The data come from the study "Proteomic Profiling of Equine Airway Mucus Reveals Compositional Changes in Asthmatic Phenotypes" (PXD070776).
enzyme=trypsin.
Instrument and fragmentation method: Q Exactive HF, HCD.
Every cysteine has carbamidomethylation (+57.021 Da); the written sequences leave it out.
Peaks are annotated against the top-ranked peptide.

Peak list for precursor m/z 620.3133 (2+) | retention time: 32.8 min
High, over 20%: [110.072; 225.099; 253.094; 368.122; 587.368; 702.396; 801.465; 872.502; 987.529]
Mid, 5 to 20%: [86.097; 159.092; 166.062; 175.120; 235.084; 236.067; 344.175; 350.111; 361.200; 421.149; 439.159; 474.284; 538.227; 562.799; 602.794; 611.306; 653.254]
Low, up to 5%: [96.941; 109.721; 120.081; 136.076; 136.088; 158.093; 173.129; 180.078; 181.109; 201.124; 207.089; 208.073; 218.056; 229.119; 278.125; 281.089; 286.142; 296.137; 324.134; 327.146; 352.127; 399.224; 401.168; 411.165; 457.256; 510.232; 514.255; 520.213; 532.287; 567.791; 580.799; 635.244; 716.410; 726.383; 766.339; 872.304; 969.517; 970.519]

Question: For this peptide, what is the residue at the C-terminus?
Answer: R = arginine.

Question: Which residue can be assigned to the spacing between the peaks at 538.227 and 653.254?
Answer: The difference is 115.027, which corresponds to aspartate (D), residue mass 115.027.

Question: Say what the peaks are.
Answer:
175.120  y1
361.200  y2
474.284  y3
587.368  y4
702.396  y5
801.465  y6
872.502  y7
987.529  y8
562.799  y9(2+)
253.094  b2
368.122  b3
439.159  b4
538.227  b5
653.254  b6
766.339  b7
158.093  y1-NH3
344.175  y2-NH3
457.256  y3-NH3
969.517  y8-H2O
235.084  b2-H2O
350.111  b3-H2O
421.149  b4-H2O
520.213  b5-H2O
635.244  b6-H2O
225.099  a2
411.165  a4
510.232  a5
611.306  prec-H2O(2+)
201.124  int. DI-CO
229.119  int. DI
286.142  int. DAV
324.134  int. HDA
399.224  int. AVDI
401.168  int. DAVD
86.097  immonium L/I
110.072  immonium H
159.092  immonium W
970.519  y8-H2O+i

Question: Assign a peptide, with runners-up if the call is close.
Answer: DHDAVDILWR
Assignment confidence: 0.99

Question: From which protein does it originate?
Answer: Lipid-binding serum glycoprotein N-terminal domain-containing protein (LOC106781244, F6TY91), residues 68 to 77 (not unique: other genes encoding it, 1).